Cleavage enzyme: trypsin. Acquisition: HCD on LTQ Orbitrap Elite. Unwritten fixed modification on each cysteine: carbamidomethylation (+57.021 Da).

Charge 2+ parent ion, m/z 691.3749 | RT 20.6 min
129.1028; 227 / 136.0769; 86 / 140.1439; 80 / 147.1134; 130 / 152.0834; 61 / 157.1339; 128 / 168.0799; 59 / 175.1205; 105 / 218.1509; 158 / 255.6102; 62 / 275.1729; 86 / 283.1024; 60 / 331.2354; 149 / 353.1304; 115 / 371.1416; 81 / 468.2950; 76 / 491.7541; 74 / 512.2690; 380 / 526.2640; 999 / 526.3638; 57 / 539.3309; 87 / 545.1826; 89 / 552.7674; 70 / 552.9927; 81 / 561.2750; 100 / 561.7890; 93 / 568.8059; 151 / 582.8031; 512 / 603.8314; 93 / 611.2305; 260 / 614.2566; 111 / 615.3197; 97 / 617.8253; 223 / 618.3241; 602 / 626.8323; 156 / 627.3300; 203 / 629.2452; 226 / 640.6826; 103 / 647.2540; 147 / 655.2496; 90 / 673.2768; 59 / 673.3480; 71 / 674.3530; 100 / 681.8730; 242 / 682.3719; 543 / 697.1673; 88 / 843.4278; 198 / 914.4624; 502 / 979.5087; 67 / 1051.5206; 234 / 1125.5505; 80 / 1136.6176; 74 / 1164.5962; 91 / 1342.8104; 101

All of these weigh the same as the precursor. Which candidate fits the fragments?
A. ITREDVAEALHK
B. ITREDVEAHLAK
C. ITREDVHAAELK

Option B. Matched b and y ions per candidate: 5 for A, 12 for B and 4 for C.

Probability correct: 99%
Explained peaks: 129.1028: y1-H2O; 147.1134: y1; 218.1509: y2; 331.2354: y3; 468.2950: y4; 526.2640: b9 2+; 539.3309: y5; 582.8031: b10 2+; 618.3241: b11 2+; 682.3719: p-H2O 2+; 843.4278: b7; 914.4624: b8; 1051.5206: b9; 1136.6176: a10; 1164.5962: b10